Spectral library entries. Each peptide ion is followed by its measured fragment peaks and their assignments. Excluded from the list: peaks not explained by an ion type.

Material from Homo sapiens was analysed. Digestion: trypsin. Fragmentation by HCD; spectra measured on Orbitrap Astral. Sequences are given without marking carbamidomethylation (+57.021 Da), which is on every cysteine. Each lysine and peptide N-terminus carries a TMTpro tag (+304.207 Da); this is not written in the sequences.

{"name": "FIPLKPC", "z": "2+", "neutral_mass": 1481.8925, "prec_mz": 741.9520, "peaks": [[120.08,2268,"Imm-F"],[179.05,756,"y1"],[276.10,918,"y2"],[305.21,4550,"whole tag"],[424.29,1768,"a1"],[452.28,10000,"b1"],[537.37,999,"a2"],[565.37,3504,"b2"],[604.40,1493,"b5^2"],[643.44,2198,"int PLK"],[662.42,832,"b3"],[708.40,889,"y3"],[775.51,1801,"b4"],[821.49,693,"y4"],[918.53,1557,"y5"]]}
Estimated confidence: 0.98

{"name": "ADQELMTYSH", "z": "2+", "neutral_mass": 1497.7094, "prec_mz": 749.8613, "peaks": [[110.07,5479,"Imm-H"],[136.08,2446,"Imm-Y"],[156.08,10000,"y1"],[225.10,2448,"y2-H2O"],[243.11,7959,"y2"],[244.09,916,"int DQ"],[373.13,849,"int DQE"],[376.25,1203,"b1"],[388.16,702,"y3-H2O"],[406.17,699,"y3"],[491.28,901,"b2"],[619.33,1744,"b3"],[833.46,436,"a5"],[861.47,2862,"b5"],[992.50,1105,"b6"],[1075.55,902,"b7-H2O"],[1093.56,724,"b7"]]}
Estimated confidence: 0.99

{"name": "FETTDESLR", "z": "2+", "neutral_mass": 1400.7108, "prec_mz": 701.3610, "peaks": [[112.09,720,"Imm-R-NH3"],[158.09,1207,"y1-NH3"],[173.13,874,"int SL-CO"],[175.12,4894,"y1"],[201.12,763,"int SL"],[271.17,701,"y2-NH3"],[375.23,3394,"y3"],[424.29,1009,"a1"],[452.28,1613,"b1"],[486.26,1412,"y4-H2O"],[504.28,10000,"y4"],[581.33,1096,"b2"],[601.30,1008,"y5-H2O"],[602.27,797,"y5-NH3"],[682.37,1431,"b3"],[692.36,1881,"precursor-H2O^2"],[821.40,2024,"y7"],[898.45,1207,"b5"],[1096.51,2125,"b7-H2O"]]}
Estimated confidence: 0.99

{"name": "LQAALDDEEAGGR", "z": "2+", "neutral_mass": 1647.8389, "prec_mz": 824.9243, "peaks": [[158.09,1038,"y1-NH3"],[175.12,3410,"y1"],[272.14,1465,"y3-NH3"],[289.16,1820,"y3"],[305.21,3046,"whole tag"],[343.17,1085,"y4-NH3"],[360.20,3430,"y4"],[390.30,3642,"a1"],[418.30,5493,"b1"],[472.22,1688,"y5-NH3"],[489.24,938,"y5"],[617.39,1983,"b3"],[618.28,10000,"y6"],[688.44,2097,"b4"],[716.28,1032,"y7-NH3"],[733.31,9081,"y7"],[801.52,1183,"b5"],[848.34,2653,"y8"],[1031.59,1919,"b7"],[1032.46,2086,"y10"],[1103.49,5375,"y11"],[1160.61,1134,"b8"],[1213.55,2735,"y12-H2O"],[1214.52,1356,"y12-NH3"],[1231.57,2031,"y12"],[1399.68,1221,"b11-H2O"]]}
Estimated confidence: 0.99